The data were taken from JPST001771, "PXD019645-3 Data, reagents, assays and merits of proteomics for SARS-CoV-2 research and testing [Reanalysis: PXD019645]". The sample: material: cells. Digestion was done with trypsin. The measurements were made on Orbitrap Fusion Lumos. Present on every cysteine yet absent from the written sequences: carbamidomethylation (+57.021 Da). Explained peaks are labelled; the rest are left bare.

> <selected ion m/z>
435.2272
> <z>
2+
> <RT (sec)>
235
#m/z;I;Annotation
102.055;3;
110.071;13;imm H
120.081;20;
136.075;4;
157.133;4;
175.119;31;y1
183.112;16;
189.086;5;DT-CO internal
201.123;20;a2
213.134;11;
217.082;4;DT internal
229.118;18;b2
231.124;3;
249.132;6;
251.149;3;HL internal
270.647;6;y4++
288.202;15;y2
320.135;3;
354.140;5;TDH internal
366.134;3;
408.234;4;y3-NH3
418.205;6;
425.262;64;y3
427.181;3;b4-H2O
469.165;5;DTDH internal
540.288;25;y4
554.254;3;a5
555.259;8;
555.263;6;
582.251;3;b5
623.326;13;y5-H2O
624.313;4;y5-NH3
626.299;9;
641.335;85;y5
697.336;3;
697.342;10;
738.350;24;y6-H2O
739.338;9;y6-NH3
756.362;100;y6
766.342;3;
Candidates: {"LDTDHLR": 0.99}
Molecular formula: C36H60N12O13
Monoisotopic mass: 868.4403 Da
Intensity explained: 80%
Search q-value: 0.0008
Observed mass: 868.440 Da